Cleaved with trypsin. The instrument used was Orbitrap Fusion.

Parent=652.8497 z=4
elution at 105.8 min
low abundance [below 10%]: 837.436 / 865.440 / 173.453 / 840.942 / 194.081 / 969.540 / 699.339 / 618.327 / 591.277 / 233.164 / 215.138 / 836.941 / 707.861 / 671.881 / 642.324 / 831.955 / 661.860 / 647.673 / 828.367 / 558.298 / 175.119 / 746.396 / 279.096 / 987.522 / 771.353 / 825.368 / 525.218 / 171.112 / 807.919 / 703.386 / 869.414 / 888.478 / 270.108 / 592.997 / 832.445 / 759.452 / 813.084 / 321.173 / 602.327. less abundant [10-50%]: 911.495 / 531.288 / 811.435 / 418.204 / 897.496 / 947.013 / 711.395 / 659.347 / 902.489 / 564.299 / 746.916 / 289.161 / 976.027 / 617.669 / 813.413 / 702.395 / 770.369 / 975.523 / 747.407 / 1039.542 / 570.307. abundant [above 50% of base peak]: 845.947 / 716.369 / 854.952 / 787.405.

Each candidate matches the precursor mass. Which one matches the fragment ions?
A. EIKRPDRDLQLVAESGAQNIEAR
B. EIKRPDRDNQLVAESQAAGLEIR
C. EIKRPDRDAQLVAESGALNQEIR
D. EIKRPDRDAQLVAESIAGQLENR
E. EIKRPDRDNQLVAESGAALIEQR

D = EIKRPDRDAQLVAESIAGQLENR.

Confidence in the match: 0.99
Marked peaks:
y1: 175.119
y2: 289.161
y3: 418.204
y4: 531.288
y5: 659.347
y6: 716.369
y7: 787.405
y9: 987.522
b11(2+): 661.860
b12(2+): 711.395
b13(2+): 746.916
b14(2+): 811.435
b15(2+): 854.952
b15(3+): 570.307
b16(2+): 911.495
b17(2+): 947.013
b18(2+): 975.523
y5-NH3: 642.324
y5-H2O(2+): 321.173
y6-NH3: 699.339
b12-H2O(2+): 702.395
b15-H2O(2+): 845.947
b16-H2O(2+): 902.489
a2: 215.138
internal-VA: 171.112
b18(2+) isotope: 976.027